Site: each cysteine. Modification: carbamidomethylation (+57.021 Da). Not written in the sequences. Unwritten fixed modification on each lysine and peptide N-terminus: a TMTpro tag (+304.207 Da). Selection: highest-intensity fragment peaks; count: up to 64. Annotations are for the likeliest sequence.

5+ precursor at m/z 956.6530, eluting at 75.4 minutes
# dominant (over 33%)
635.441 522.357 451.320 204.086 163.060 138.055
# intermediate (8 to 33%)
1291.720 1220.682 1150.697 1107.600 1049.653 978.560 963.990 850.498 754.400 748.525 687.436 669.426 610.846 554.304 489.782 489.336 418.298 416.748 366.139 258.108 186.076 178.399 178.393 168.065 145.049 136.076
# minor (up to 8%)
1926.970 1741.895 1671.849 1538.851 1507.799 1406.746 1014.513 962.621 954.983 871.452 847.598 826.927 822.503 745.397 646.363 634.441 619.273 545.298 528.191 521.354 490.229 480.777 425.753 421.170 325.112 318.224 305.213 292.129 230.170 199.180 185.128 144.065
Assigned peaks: -
Best match: no reliable match
Precursor neutral mass: 4778.229 Da

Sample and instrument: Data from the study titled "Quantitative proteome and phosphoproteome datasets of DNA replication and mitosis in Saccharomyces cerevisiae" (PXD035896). Source organism: Saccharomyces cerevisiae. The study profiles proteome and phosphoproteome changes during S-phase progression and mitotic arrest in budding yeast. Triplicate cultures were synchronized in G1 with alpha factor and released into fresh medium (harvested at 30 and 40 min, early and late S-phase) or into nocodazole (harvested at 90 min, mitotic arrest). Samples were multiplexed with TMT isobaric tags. Recorded for this sample: strain: W303; material: cells; genotype: wild type; medium: YEPD (yeast extract, peptone, glucose); method: TMT isobaric labelling. The protease here was trypsin. Ions fragmented via HCD.